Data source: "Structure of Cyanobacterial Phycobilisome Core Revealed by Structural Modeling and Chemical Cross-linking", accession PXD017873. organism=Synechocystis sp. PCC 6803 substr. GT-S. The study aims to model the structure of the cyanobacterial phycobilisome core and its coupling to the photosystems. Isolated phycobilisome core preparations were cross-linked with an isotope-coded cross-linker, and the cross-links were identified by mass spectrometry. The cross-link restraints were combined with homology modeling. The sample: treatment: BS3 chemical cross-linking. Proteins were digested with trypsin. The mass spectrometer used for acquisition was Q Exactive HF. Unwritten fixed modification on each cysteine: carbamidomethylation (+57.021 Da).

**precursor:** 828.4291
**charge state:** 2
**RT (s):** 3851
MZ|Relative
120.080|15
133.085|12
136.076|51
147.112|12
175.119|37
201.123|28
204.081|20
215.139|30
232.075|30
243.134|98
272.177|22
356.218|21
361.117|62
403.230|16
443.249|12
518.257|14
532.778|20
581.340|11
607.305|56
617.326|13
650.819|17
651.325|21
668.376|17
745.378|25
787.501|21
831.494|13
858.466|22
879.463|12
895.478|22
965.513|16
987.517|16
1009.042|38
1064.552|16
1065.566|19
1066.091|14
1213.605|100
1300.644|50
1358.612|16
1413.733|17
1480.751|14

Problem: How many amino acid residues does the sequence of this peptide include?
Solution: Length: 14 residues.

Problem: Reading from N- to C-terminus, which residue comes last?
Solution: Arginine, R.

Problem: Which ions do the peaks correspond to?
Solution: y1 at 175.119 | IS internal at 201.123 | a2 at 215.139 | b2 at 243.134 | b3 at 356.218 | y3 at 403.230 | b4 at 443.249 | y4 at 518.257 | y10²⁺ at 607.305 | y5 at 617.326 | y11²⁺ at 650.819 | y11²⁺ M+1 at 651.325 | y6 at 745.378 | y7 at 858.466 | y8 at 987.517 | y10 at 1213.605 | y11 at 1300.644 | y12 at 1413.733

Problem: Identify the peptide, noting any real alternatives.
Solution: LEISPEEIQVDLDR
Confidence: 99%